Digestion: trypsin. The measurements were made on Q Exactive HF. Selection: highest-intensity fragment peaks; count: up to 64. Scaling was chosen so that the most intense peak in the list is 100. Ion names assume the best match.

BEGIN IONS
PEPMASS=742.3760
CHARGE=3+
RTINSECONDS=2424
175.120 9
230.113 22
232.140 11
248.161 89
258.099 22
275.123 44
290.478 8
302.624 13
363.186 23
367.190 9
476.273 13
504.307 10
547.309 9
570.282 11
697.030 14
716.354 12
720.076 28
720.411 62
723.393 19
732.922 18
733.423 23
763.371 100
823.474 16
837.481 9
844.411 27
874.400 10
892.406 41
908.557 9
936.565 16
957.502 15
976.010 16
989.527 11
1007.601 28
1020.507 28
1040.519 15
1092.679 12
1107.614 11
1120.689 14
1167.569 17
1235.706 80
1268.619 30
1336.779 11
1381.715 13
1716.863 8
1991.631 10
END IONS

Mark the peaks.
y1 175.120
y2 232.140
b2 275.123
b6 716.354
y7 763.371
b7 844.411
y8-H2O 874.400
y8 892.406
b8 957.502
y17++ 976.010
y9 1020.507
b9-H2O 1040.519
y10 1167.569
y11 1268.619
y12 1381.715

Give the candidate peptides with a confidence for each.
HHIDNVQITFKEPFGTEGR (prob. 99%)